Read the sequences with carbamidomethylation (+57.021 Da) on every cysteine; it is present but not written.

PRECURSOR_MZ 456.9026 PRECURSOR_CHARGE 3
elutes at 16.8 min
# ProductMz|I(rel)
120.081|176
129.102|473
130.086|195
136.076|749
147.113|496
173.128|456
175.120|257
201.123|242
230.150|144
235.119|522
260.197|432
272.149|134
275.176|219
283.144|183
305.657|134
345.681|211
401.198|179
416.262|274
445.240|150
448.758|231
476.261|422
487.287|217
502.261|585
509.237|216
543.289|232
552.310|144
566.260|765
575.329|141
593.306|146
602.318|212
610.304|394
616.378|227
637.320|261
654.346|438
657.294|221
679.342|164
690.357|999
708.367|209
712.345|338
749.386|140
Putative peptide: PHIQVDIGGGTM[Oxidation]K (99%)
Formula: C58H97N17O19S
Cleavages seen: 7 of 12
Observed mass: 1367.686 Da
Residues the ladder does not order: P1-H2, I3-Q4, G9-M12
Ions assigned: 129.102 (y1-H2O), 130.086 (y1-NH3), 147.113 (y1), 230.150 (y2-CH4SO), 235.119 (b2), 345.681 (b6(2+)), 445.240 (y5-CH4SO), 476.261 (b4), 502.261 (y6-CH4SO), 509.237 (y5), 566.260 (y6), 575.329 (b5), 679.342 (y7), 690.357 (b6)

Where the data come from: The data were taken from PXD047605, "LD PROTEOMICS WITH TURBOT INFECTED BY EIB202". This sample is of Scophthalmus maximus origin. Recorded for this sample: material: liver lipid droplets; time: 48 hours post-injection; treatment: PBS injection (control). The peptides result from digestion with trypsin. The mass spectrometer used was Q Exactive HF, with HCD as the fragmentation method.